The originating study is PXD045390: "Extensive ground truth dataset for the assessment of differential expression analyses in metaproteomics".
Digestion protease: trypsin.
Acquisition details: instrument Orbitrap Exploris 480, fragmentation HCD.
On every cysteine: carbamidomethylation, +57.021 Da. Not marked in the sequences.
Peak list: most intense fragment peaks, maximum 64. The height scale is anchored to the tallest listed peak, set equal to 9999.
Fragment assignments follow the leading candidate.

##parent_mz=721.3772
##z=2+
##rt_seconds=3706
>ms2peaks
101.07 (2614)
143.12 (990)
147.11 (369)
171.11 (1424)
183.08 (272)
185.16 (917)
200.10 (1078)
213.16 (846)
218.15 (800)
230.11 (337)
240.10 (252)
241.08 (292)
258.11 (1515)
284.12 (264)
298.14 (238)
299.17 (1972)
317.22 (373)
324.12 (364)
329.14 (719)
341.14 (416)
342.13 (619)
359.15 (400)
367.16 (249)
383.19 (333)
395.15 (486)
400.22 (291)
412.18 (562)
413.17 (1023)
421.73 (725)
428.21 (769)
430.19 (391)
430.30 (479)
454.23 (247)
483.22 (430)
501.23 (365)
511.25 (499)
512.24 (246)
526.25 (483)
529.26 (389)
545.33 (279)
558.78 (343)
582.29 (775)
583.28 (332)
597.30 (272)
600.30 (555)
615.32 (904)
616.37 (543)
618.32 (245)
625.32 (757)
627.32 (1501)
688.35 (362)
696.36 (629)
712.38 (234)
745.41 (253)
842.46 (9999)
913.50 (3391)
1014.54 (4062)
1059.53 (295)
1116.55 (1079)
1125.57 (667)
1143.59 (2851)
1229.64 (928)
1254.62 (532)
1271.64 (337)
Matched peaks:
147.11  y1+
218.15  y2+
317.22  y3+
430.30  y4+
545.33  y5+
616.37  y6+
745.41  y7+
842.46  y8+
421.73  y8++
913.50  y9+
1014.54  y10+
1143.59  y11+
1271.64  y12+
171.11  b2+
299.17  b3+
428.21  b4+
529.26  b5+
600.30  b6+
1125.57  y11-H2O+
1254.62  y12-NH3+
627.32  y12-H2O++
511.25  b5-H2O+
512.24  b5-NH3+
582.29  b6-H2O+
143.12  a2+
400.22  a4+
712.38  prec-H2O++
200.10  int AQ
230.11  int QE-CO
240.10  int QE-H2O
258.11  int QE
298.14  int APE
329.14  int AQE
341.14  int QET-H2O
359.15  int QET
413.17  int PEAD
430.19  int AQET
526.25  int PEADL
625.32  int PEADLV
101.07  imm. Q
Matches:
- VAQETAPEADLVAK | 0.99
Chemical formula: C62H104N16O23; Measured neutral mass: 1440.740 Da; Order not shown by the fragments: V1-A2
Apparently also in the isolation window: VILGGGSAVHQFTR [z=2] - b2+ 213.16, y5+ 688.35, y10+ 1059.53, y11+ 1116.55, y12+ 1229.64